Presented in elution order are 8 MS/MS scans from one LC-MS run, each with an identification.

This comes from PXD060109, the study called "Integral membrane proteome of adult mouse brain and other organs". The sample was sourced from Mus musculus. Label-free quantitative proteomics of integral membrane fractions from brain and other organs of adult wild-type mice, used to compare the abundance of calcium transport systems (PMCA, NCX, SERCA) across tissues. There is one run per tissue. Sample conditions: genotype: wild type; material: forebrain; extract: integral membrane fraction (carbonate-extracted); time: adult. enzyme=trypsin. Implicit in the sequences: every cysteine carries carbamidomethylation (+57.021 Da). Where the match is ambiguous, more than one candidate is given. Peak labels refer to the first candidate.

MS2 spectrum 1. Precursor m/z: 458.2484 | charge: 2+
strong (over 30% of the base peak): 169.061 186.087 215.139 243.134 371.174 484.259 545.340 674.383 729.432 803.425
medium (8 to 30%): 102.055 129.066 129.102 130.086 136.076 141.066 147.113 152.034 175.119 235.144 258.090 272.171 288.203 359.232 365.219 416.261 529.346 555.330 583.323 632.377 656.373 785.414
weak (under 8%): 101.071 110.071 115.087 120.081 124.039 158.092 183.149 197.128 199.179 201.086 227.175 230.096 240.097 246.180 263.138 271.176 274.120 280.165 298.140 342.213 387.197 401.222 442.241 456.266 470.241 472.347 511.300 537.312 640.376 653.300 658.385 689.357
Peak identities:
101.07	Imm-Q
102.06	a1
158.09	y1-NH3
169.06	b2-H2O
175.12	y1
240.10	b3-H2O
271.18	y2-NH3
288.20	y2
365.22	y6++
416.26	y3
529.35	y4
640.38	y5-H2O
658.39	y5
729.43	y6
Sequence: EGAELQLR
ID confidence: 0.99
Not ruled out: none
Chemical formula: C38H66N12O14 | Theoretical neutral mass: 914.4821 Da

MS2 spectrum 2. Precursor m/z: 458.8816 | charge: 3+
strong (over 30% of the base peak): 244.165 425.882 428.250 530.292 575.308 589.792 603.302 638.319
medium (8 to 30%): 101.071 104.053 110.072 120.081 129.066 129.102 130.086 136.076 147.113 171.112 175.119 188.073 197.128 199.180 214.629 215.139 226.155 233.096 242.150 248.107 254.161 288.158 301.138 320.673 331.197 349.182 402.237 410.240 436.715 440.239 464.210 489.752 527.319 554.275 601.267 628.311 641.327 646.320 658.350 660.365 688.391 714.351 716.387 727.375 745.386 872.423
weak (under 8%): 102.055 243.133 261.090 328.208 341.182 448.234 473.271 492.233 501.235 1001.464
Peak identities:
102.06	Imm-E
104.05	Imm-M
110.07	Imm-H
175.12	y1
233.10	a2
261.09	b2
301.14	y5++
349.18	y3
436.72	y8++
464.21	y4
492.23	y9-H2O++
501.24	y9++
601.27	y5
714.35	y6
872.42	y8
1001.46	y9
Sequence: MELESALHDSSR
ID confidence: 0.90
Not ruled out: none
Chemical formula: C55H91N17O22S | Theoretical neutral mass: 1373.6245 Da
Probably mixed in: RPWYIQGAASPK, charge 3, m/z 458.58; its peaks: y1 147.11, y2 244.17, b2 254.16, y3 331.20, y4 402.24, b3 440.24, y5 473.27, y6 530.29, b4 603.30, y7 658.35, b5 716.39

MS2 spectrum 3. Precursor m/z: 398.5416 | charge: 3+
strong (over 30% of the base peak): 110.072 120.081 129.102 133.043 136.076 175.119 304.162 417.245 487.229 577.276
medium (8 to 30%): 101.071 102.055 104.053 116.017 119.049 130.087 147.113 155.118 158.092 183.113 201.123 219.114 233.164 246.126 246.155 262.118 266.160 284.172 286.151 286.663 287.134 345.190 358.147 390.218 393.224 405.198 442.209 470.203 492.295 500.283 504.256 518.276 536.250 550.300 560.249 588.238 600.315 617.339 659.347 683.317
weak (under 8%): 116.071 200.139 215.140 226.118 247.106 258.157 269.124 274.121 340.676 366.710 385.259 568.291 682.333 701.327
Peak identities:
102.06	Imm-E
120.08	Imm-F
133.04	Imm-C(cam)
158.09	y1-NH3
175.12	y1
226.12	b2-NH3
246.13	internal-IC-CO
262.12	internal-NF
274.12	internal-IC
286.15	y2-H2O
287.13	y2-NH3
304.16	y2
390.22	b3
417.25	y3
487.23	b4-NH3
504.26	b4
560.25	y4-NH3
577.28	y4
600.32	b5-NH3
617.34	b5
Sequence: KNFNICLER
ID confidence: 0.99
Not ruled out: none
Chemical formula: C51H84N16O15S | Theoretical neutral mass: 1192.6023 Da

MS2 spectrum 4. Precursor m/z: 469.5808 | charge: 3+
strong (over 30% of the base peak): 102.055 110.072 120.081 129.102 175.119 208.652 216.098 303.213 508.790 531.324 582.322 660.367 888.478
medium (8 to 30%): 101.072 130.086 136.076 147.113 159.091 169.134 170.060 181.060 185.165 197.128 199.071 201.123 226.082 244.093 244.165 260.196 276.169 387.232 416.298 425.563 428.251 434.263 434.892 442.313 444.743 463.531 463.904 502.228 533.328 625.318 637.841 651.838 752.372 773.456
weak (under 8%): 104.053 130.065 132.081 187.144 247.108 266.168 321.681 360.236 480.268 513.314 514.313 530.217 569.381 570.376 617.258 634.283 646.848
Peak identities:
102.06	Imm-E
120.08	Imm-F
175.12	y1
208.65	y3++
216.10	a2
226.08	b2-H2O
244.09	b2
266.17	y4++
276.17	internal-FK
303.21	y2
321.68	y5-H2O++
387.23	y6++
416.30	y3
444.74	y7++
463.90	parent-NH3+++
502.23	b4-NH3
508.79	y8++
513.31	y4-H2O
531.32	y4
582.32	y9++
617.26	b5-NH3
634.28	b5
637.84	y10-H2O++
646.85	y10++
660.37	y5
773.46	y6
888.48	y7
Sequence: NEFKDLEDIKR
ID confidence: 0.99
Not ruled out: none
Chemical formula: C61H99N17O21 | Theoretical neutral mass: 1405.7201 Da

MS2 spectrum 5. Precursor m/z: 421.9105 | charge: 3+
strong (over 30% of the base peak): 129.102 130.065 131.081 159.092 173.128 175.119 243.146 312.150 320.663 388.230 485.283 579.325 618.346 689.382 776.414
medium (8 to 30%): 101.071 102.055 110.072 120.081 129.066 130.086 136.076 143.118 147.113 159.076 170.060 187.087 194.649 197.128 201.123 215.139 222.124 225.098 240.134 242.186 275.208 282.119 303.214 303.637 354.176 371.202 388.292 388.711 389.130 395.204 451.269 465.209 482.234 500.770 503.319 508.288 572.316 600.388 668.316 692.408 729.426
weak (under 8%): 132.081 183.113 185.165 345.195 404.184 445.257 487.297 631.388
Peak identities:
110.07	Imm-H
175.12	y1
243.15	y5++
282.12	b3
371.20	y4-NH3
388.23	y4
395.20	b4
485.28	y5
508.29	b5
572.32	y6
579.33	b6
692.41	b7
Sequence: SGHLLAISPGGVR
ID confidence: 0.99
Not ruled out: none
Chemical formula: C55H94N18O16 | Theoretical neutral mass: 1262.7095 Da

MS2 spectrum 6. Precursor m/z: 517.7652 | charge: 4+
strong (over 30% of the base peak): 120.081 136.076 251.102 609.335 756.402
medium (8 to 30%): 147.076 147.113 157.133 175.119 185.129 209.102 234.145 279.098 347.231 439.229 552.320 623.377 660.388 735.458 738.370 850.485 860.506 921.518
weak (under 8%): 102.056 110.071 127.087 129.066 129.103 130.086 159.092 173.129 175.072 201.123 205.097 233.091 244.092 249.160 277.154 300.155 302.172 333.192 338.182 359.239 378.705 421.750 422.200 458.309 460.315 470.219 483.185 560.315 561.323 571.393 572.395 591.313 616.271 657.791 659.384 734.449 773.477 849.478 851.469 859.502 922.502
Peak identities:
102.06	Imm-E
110.07	Imm-H
129.10	y1-H2O
130.09	y1-NH3
136.08	Imm-Y
147.11	y1
209.10	b2
234.15	y2
347.23	y3
460.32	y4
470.22	b8++
616.27	b10++
623.38	y5
657.79	b11-H2O++
Sequence: AHLEYSHTYETLYILSK
ID confidence: 0.99
Not ruled out: none
Chemical formula: C96H142N22O29 | Theoretical neutral mass: 2067.0313 Da
Probably mixed in: DYFGLTYR, charge 2, m/z 517.75; its peaks: y1 175.12, b2 279.10, y2 338.18, y3 439.23, b4 483.19, y5 609.34, y6 756.40

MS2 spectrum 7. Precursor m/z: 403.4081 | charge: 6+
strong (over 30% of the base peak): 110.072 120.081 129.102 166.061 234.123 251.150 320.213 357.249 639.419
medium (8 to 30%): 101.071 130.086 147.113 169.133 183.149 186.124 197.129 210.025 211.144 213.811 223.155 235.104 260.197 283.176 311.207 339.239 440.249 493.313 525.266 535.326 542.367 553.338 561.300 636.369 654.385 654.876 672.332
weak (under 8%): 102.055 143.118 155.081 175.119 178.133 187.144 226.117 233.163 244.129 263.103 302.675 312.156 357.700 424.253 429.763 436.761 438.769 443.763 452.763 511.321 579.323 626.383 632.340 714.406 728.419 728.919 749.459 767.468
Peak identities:
101.07	Imm-Q
110.07	Imm-H
120.08	Imm-F
129.10	y1-H2O
130.09	y1-NH3
147.11	y1
155.08	internal-PG
169.13	internal-PV-CO
183.15	internal-PL-CO
186.12	internal-GK
197.13	internal-PV
211.14	internal-PL
213.81	y6+++
223.16	a2
226.12	internal-APG
244.13	internal-DK
251.15	b2
260.20	y2
263.10	internal-DF
283.18	internal-PGK
312.16	internal-PVD
320.21	y6++
339.24	y3-H2O
357.25	y3
424.25	y12+++
440.25	internal-PVDK
443.76	b8-H2O++
452.76	b8++
493.31	internal-PGKPL
542.37	y5
553.34	internal-PVDKL
639.42	y6
654.39	internal-PVDKLT
Sequence: IHPVDKLTIQGLKDFAPGKPLK
ID confidence: 0.90
Not ruled out: none
Chemical formula: C113H187N29O29 | Theoretical neutral mass: 2414.4050 Da

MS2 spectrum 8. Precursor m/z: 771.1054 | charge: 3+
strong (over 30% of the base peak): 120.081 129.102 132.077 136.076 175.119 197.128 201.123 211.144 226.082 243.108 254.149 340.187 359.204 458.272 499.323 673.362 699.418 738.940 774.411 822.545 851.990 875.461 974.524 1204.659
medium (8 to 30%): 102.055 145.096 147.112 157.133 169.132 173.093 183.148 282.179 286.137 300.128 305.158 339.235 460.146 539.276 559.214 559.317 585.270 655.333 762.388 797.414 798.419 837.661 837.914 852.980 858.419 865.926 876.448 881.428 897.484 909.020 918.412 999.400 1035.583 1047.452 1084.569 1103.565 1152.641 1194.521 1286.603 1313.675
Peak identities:
102.06	Imm-E
129.10	y1-H2O
147.11	y1
201.12	y2-NH3
226.08	b2-NH3
243.11	b2
254.15	internal-GPV
282.18	internal-IPA
300.13	b3
340.19	internal-IPE
499.32	y5
738.94	y14++
822.55	y8
851.99	y16++
Sequence: NQGPVIPEPVKSQDPIIPALAK
ID confidence: 0.90
Not ruled out: none
Chemical formula: C105H175N27O31 | Theoretical neutral mass: 2310.2947 Da
Probably mixed in: TAAGYGDFSEPLEVTTNTVPSR, charge 3, m/z 771.37; its peaks: b2 173.09, y1 175.12, y3 359.20, y4 458.27, y5 559.32, y6 673.36, y7 774.41, y8 875.46, y9 974.52, b10 999.40, y10 1103.57